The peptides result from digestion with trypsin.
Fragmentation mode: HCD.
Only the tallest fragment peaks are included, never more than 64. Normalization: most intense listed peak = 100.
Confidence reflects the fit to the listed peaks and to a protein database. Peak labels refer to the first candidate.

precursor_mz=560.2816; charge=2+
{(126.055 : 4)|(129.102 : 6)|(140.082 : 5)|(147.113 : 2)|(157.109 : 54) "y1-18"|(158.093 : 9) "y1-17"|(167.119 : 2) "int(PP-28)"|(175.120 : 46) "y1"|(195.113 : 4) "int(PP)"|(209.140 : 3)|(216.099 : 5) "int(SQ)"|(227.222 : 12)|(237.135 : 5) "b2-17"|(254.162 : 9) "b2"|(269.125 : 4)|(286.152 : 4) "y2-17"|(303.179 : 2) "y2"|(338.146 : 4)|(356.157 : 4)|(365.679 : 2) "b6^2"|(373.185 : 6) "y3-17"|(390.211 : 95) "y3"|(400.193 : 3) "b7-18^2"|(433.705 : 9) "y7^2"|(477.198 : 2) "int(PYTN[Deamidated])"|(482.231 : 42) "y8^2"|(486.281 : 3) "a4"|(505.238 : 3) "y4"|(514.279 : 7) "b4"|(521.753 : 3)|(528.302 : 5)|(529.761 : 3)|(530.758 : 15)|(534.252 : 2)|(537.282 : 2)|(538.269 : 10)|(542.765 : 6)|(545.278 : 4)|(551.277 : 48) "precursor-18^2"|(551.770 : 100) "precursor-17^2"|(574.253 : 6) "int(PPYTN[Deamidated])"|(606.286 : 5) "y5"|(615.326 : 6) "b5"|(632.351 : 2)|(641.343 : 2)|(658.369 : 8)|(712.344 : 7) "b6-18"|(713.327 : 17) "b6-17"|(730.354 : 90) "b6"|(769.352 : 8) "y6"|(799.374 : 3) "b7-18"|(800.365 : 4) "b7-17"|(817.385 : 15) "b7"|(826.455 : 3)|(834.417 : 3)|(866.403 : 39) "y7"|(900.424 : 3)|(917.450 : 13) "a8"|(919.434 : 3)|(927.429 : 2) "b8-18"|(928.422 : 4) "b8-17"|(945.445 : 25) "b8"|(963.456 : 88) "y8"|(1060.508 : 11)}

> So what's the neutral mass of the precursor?
Computed: 1118.549 Da. Method: (m/z − 1.00728) × 2.

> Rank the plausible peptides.
RPPYTN[Deamidated]SQR
ID confidence: high

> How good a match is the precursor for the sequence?
The expected m/z is 560.2807, making the error +1.6 ppm.

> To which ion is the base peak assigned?
m/z 551.770 is identified as precursor-17^2, representing the whole peptide after loss of ammonia.

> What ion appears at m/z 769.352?
Ion: y6. m/z: 769.352. Corresponds to the last 6 residues (YTNSQR), charge 1+.